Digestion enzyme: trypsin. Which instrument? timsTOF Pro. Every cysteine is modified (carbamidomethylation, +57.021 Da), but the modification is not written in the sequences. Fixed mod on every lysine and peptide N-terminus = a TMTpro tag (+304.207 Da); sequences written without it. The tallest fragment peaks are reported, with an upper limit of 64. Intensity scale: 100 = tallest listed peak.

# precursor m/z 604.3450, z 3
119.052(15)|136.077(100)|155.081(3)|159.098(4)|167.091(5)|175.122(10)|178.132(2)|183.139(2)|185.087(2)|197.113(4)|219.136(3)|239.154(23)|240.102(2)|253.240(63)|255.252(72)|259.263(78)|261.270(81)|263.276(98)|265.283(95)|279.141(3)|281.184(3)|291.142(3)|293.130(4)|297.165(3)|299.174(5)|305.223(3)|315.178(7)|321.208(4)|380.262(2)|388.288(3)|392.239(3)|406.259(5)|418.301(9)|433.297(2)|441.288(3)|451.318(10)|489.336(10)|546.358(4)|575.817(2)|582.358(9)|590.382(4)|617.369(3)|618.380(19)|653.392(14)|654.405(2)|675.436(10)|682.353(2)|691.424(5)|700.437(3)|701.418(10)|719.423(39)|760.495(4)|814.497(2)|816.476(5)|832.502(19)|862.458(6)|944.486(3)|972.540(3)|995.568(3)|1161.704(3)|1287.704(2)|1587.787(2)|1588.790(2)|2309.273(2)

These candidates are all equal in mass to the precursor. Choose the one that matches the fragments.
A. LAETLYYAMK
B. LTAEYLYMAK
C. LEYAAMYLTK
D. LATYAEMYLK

A
Matching the b and y ions to the spectrum gives 10 for A, 7 for B, 2 for C and 4 for D.

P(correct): 0.99
Annotation: 136.077 [Y immonium], 418.301 [b1+], 451.318 [y1+], 489.336 [b2+], 582.358 [y2+], 590.382 [a3+], 618.380 [b3+], 653.392 [y3+], 691.424 [a4+], 701.418 [b4-H2O+], 719.423 [b4+], 814.497 [b5-H2O+], 816.476 [y4+], 832.502 [b5+], 995.568 [b6+]